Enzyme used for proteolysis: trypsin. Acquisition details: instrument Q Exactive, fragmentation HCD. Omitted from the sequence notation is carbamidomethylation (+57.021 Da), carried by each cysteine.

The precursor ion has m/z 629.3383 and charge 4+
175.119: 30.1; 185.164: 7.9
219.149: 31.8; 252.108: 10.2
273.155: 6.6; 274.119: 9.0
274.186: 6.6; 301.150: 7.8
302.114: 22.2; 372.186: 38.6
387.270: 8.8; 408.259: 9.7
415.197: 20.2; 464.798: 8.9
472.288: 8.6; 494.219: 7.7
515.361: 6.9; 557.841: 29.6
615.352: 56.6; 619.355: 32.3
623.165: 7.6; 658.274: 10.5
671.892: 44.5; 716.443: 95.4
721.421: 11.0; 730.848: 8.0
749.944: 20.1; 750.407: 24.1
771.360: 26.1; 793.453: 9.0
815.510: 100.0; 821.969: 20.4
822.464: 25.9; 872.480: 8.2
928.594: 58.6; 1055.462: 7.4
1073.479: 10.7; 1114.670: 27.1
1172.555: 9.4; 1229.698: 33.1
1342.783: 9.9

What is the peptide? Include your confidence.
VFNHCLTGSGVIDWLVSNKLVR [99%]

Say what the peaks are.
815.510: y7, 716.443: y6, 928.594: y8, 615.352: y10(2+), 671.892: y11(2+), 1229.698: y10, 219.149: a2, 175.119: y1, 557.841: y9(2+), 1114.670: y9, 771.360: b6, 822.464: y15(2+) iso1, 302.114: DW internal, 821.969: y15(2+), 415.197: IDW internal, 749.944: y13(2+), 721.421: y12(2+), 1073.479: b10, 658.274: b5, 252.108: NH internal, 1342.783: y11, 408.259: y7(2+), 1172.555: b11, 793.453: y14(2+), 274.119: CL internal, 464.798: y8(2+), 387.270: y3, 872.480: y16(2+), 301.150: VSN internal, 1055.462: b10-18, 515.361: y4, 274.186: y2

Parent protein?
Pleckstrin (Plek, Q9JHK5), residues 151 to 172.

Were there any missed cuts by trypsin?
Missed cleavages: 1; C-terminal to K19.

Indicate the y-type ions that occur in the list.
y1, y2, y3, y4, y6, y7, y8, y9, y10, y11, y12, y13, y14, y15 and y16.

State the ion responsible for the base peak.
mz=815.510; ion=y7; description=the last 7 residues (VSNKLVR), charge 1+